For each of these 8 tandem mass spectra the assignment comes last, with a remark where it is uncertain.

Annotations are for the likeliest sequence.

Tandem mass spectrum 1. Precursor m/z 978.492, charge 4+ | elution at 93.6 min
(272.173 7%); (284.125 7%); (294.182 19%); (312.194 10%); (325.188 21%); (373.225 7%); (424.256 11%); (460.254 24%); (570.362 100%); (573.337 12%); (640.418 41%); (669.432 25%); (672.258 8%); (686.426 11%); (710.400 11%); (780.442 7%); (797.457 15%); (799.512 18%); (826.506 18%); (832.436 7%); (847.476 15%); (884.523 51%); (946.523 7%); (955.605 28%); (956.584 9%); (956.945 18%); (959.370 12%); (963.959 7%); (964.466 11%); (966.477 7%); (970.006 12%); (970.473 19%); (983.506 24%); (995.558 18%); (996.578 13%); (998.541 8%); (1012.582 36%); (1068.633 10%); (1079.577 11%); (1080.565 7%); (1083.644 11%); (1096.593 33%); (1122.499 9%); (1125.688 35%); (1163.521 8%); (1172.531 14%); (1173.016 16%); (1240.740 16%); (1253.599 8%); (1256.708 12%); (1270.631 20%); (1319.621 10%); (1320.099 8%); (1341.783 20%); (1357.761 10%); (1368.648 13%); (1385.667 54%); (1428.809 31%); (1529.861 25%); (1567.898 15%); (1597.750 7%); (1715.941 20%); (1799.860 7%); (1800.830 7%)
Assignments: {"284.125": "int(PDA)", "294.182": "int(TPL-H2O)", "312.194": "int(TPL)", "325.188": "int(PVQ)", "424.256": "int(VPNI)", "570.362": "y5", "669.432": "y6", "710.400": "b6", "884.523": "y8", "966.477": "b8-NH3", "983.506": "b8", "995.558": "y9-NH3", "1012.582": "y9", "1079.577": "b9-NH3", "1096.593": "b9", "1163.521": "b20-H2O++", "1172.531": "b20++", "1253.599": "b10-NH3", "1256.708": "y11", "1270.631": "b10", "1319.621": "b23-NH3++", "1357.761": "y12", "1368.648": "b11-NH3", "1385.667": "b11", "1567.898": "y14", "1597.750": "b13"}
Possible identities:
#1 QTRPVQSWLC(pam)DPDAMEQGETPLTMLQSQVPNIVK (possible)
Neutral mass: 3909.939 Da

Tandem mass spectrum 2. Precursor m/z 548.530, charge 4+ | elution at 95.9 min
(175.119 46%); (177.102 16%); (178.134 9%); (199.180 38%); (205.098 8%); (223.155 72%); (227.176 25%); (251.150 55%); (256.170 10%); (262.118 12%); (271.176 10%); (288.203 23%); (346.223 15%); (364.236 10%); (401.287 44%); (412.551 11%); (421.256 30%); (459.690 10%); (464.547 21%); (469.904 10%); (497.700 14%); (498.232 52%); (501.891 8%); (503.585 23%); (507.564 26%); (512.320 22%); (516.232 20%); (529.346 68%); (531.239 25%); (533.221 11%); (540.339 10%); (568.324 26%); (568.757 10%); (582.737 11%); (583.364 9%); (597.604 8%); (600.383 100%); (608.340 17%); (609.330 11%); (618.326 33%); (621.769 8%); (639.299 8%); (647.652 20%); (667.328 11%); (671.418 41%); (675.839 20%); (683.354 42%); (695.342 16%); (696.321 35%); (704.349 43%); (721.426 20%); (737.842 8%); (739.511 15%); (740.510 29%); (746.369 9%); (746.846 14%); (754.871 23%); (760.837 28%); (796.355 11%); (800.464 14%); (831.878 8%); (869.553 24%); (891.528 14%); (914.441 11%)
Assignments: {"175.119": "y1", "177.102": "int(GF-CO)", "199.180": "int(IL-CO)", "205.098": "int(GF)", "223.155": "a2", "227.176": "int(IL)", "251.150": "b2", "271.176": "y2-NH3", "288.203": "y2", "346.223": "b3-H2O", "364.236": "b3", "401.287": "y3", "421.256": "b4", "497.700": "b9++", "512.320": "y4-NH3", "529.346": "y4", "533.221": "b10++", "568.324": "b5", "583.364": "y5-NH3", "600.383": "y5", "639.299": "b12++", "667.328": "y12-NH3++", "671.418": "y6", "675.839": "y12++", "683.354": "b6", "695.342": "y13-H2O++", "696.321": "b13++", "704.349": "y13++", "746.369": "y14-NH3++", "754.871": "y14++", "760.837": "b14++", "796.355": "b15++", "800.464": "y7", "831.878": "b16++", "914.441": "y17++"}
Possible identities:
#1 HILGFDTGDAVLNEAAQILR, carrying a potassium ion in place of a proton (+37.956 Da) at an undetermined site (probable)
Taxon: Homo sapiens
Neutral mass: 2190.091 Da

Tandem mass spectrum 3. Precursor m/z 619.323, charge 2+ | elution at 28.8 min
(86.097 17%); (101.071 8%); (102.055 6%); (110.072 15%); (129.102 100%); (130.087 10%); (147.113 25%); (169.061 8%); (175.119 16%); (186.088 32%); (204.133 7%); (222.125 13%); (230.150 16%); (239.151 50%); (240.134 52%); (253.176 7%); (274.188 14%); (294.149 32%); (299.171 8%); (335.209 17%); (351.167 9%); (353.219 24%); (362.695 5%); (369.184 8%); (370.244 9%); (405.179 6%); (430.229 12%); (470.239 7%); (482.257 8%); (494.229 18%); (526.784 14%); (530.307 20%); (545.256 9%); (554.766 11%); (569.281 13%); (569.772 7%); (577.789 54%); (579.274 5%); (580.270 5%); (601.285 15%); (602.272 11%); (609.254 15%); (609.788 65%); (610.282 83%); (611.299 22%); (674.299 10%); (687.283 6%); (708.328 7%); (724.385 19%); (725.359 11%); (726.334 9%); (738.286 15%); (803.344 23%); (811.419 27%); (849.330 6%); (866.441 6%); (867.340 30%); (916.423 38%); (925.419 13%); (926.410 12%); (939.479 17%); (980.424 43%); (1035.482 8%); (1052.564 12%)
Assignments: {"86.097": "Imm-L/I", "101.071": "Imm-Q", "110.072": "Imm-H", "169.061": "b2-NH3", "175.119": "y1", "186.088": "b2", "299.171": "b3", "362.695": "y6++", "470.239": "y8++", "526.784": "y9++", "530.307": "y5", "724.385": "y6", "811.419": "y7", "939.479": "y8", "1052.564": "y9"}
Possible identities:
#1 GQLQSH(cam)GVQAR (likely)
Neutral mass: 1236.631 Da

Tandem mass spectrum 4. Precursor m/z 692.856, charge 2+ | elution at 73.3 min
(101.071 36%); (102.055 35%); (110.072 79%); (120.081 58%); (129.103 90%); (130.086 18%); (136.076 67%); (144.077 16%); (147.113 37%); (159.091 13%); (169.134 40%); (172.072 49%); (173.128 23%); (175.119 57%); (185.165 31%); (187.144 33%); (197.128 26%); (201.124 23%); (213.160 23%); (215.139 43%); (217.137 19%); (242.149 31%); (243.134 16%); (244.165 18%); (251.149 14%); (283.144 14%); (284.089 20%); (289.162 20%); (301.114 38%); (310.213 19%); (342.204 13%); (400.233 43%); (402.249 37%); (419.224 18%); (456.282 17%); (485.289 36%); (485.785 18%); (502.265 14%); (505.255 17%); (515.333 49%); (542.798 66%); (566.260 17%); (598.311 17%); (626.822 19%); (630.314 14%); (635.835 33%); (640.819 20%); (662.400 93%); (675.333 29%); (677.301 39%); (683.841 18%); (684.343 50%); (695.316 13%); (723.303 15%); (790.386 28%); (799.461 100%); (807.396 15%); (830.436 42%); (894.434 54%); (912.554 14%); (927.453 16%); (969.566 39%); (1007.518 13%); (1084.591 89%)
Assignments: {"102.055": "Imm-E", "110.072": "Imm-H", "120.081": "Imm-F", "144.077": "a2", "172.072": "b2", "175.119": "y1", "251.149": "int(IH)", "284.089": "b3-NH3", "289.162": "y2", "301.114": "b3", "400.233": "y6++", "402.249": "y3", "485.289": "y8++", "515.333": "y4", "542.798": "y9++", "598.311": "y10-H2O++", "626.822": "y11-H2O++", "635.835": "y11++", "662.400": "y5", "683.841": "precursor-H2O++", "684.343": "precursor-NH3++", "695.316": "a7", "723.303": "b7", "799.461": "y6", "912.554": "y7", "969.566": "y8", "1084.591": "y9"}
Possible identities:
#1 NGEN(deam)GIHFLLNR (confident)
Monoisotopic mass: 1383.6895 Da
Bond coverage: 11 of 11
Taxon: Homo sapiens
Neutral mass: 1383.697 Da

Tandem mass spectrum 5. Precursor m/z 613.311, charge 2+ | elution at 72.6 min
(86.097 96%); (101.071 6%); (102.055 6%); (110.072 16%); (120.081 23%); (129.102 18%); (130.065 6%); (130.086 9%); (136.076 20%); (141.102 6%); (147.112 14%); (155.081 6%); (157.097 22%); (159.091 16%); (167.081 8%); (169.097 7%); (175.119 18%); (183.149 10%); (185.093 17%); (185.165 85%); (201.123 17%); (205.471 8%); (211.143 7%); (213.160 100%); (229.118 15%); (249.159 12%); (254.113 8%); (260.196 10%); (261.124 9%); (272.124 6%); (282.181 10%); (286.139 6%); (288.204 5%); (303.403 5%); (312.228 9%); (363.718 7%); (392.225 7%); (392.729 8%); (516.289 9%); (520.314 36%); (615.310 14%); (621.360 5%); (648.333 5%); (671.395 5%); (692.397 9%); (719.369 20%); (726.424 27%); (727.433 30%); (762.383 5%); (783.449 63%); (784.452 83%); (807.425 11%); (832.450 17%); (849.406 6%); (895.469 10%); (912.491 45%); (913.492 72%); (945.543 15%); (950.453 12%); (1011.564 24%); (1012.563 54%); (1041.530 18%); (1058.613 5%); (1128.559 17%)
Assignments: {"86.097": "Imm-L/I", "120.081": "Imm-F", "129.102": "y1-H2O", "130.086": "y1-NH3", "136.076": "Imm-Y", "147.112": "y1", "157.097": "a2", "167.081": "b2-H2O", "185.093": "b2", "254.113": "b3-H2O", "260.196": "y2", "272.124": "b3", "520.314": "y4", "621.360": "y5", "692.397": "y6", "807.425": "y7", "1041.530": "y9", "1128.559": "y10"}
Possible identities:
#1 PSSFDATPYIK (confident)
Monoisotopic mass: 1224.6027 Da
Bond coverage: 9 of 10
Taxon: Homo sapiens
Neutral mass: 1224.607 Da

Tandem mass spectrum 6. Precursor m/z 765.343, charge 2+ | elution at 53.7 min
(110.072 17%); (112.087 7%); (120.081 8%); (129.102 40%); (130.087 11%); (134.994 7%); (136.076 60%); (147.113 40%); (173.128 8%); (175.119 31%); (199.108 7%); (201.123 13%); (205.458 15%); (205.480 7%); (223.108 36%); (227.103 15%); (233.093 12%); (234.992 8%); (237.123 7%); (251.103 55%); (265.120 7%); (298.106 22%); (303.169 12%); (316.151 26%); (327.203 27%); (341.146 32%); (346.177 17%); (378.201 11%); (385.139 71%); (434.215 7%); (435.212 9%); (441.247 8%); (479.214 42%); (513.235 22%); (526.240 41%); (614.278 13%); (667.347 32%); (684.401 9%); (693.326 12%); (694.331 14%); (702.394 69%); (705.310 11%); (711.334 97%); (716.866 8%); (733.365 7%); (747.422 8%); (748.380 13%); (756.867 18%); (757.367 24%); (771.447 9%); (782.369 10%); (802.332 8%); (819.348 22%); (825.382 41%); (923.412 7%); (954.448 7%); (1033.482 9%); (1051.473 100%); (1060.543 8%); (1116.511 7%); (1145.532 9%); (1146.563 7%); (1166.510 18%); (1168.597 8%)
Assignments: {"129.102": "y1-H2O", "130.087": "y1-NH3", "136.076": "Imm-Y", "147.113": "y1", "173.128": "int(SL-CO)", "199.108": "int(PT)", "201.123": "int(SL)", "223.108": "a2", "227.103": "int(PE)", "233.093": "b2-H2O", "251.103": "b2", "298.106": "y2", "316.151": "int(SLD)", "327.203": "int(PTK)", "341.146": "int(PEN)", "346.177": "b3-H2O", "385.139": "y3", "441.247": "int(NPTK)", "479.214": "b4", "513.235": "y4", "526.240": "y9++", "614.278": "y5", "693.326": "y6-H2O", "705.310": "b6", "711.334": "y6", "802.332": "b7-NH3", "819.348": "b7", "825.382": "y7", "1051.473": "y9", "1166.510": "y10"}
Possible identities:
#1 YSLDPENPTKSC(triox)K (probable)
Monoisotopic mass: 1528.6715 Da
Bond coverage: 10 of 12
Taxon: Homo sapiens
Neutral mass: 1528.671 Da

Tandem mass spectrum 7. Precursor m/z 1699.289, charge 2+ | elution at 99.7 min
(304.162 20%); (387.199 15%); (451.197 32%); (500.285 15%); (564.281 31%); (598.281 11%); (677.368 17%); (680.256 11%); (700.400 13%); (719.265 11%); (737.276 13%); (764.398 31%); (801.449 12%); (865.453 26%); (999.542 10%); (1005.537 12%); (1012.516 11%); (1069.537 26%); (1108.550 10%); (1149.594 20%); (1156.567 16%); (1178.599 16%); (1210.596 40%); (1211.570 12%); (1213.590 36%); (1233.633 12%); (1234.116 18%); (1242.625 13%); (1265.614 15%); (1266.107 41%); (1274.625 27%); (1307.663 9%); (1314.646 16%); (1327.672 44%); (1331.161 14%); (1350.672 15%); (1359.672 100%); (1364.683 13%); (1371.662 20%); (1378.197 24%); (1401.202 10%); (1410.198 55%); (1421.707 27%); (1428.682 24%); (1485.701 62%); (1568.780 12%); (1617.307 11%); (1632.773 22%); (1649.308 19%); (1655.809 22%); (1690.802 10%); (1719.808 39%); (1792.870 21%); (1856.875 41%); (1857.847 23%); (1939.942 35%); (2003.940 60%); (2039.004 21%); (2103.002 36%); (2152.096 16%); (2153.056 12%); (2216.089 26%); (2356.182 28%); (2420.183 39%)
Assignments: {"304.162": "y2", "387.199": "y3-CH4SO", "451.197": "y3", "500.285": "y4-CH4SO", "564.281": "y4", "677.368": "y5", "680.256": "b6", "700.400": "y6-CH4SO", "719.265": "b7-H2O", "737.276": "b7", "764.398": "y6", "801.449": "y7-CH4SO", "865.453": "y7", "1005.537": "y9-CH4SO", "1012.516": "y8", "1069.537": "y9", "1108.550": "y21++", "1149.594": "y11-CH4SO", "1156.567": "y10", "1178.599": "y23-CH4SO++", "1210.596": "y23++", "1213.590": "y11", "1242.625": "y24-CH4SO++", "1265.614": "y24-H2O++", "1266.107": "y24-NH3++", "1274.625": "y24++", "1307.663": "y13-CH4SO", "1314.646": "y12", "1327.672": "y26-CH4SO++", "1331.161": "y25++", "1350.672": "y26-H2O++", "1359.672": "y26++", "1364.683": "y14-CH4SO", "1371.662": "y13", "1378.197": "y27-CH4SO++", "1401.202": "y27-H2O++", "1410.198": "y27++", "1421.707": "y15-CH4SO", "1428.682": "y14", "1485.701": "y15", "1568.780": "y16-CH4SO", "1632.773": "y16", "1655.809": "y17-CH4SO", "1690.802": "precursor-NH3++", "1719.808": "y17", "1792.870": "y18-CH4SO", "1856.875": "y18", "1939.942": "y19-CH4SO", "2003.940": "y19", "2039.004": "y20-CH4SO", "2103.002": "y20", "2152.096": "y21-CH4SO", "2216.089": "y21", "2356.182": "y23-CH4SO", "2420.183": "y23"}
Possible identities:
#1 LADQC(triox)TGLQGFLVFHSFGGGTGSGFTSLLM(ox)ER (likely)
Neutral mass: 3396.563 Da

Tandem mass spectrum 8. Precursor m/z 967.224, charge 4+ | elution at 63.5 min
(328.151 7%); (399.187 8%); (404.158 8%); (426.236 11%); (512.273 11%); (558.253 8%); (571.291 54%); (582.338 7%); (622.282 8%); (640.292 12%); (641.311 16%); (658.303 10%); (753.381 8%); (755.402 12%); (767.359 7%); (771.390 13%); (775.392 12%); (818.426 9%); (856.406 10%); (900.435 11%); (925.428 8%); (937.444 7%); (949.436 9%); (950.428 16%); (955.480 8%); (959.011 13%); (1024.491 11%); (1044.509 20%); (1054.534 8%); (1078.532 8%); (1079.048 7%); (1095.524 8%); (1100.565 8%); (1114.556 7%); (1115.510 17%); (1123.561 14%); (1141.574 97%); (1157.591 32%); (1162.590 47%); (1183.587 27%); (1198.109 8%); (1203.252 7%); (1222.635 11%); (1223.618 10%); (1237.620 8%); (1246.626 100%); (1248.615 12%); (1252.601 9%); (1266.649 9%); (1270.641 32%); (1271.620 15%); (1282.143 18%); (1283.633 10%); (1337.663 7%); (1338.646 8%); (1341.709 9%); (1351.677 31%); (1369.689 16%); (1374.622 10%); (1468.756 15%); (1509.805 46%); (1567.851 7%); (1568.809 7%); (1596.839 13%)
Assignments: {"328.151": "int(PET)", "399.187": "int(TAPE)", "404.158": "int(C(pam)TQ)", "512.273": "int(PETAI)", "571.291": "y10++", "640.292": "b7-H2O", "641.311": "int(PETAIE)", "658.303": "b7", "753.381": "b8-H2O", "771.390": "b8", "775.392": "y21+++", "818.426": "y7", "900.435": "b9", "1044.509": "y9", "1078.532": "y19++", "1123.561": "y10-H2O", "1141.574": "y10", "1162.590": "y21++", "1198.109": "y22++", "1237.620": "y23-H2O++", "1246.626": "y23++", "1252.601": "y11-H2O", "1282.143": "y24++", "1337.663": "y25-NH3++", "1351.677": "y12-H2O", "1369.689": "y12", "1374.622": "b13", "1468.756": "y13"}
Possible identities:
#1 STAPETAIEC(pam)TQAPAPASEDEKVVVEPPEGEEKVEK (possible)
Neutral mass: 3864.867 Da

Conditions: Sampled organism(s): Homo sapiens. Experimental condition: material: anti-Flag immunoprecipitate from whole-cell lysate; extract: Flag affinity pull-down, SDS-PAGE gel bands. enzyme=trypsin. Mass spectrometer: Q Exactive HF. Fragmentation method: HCD.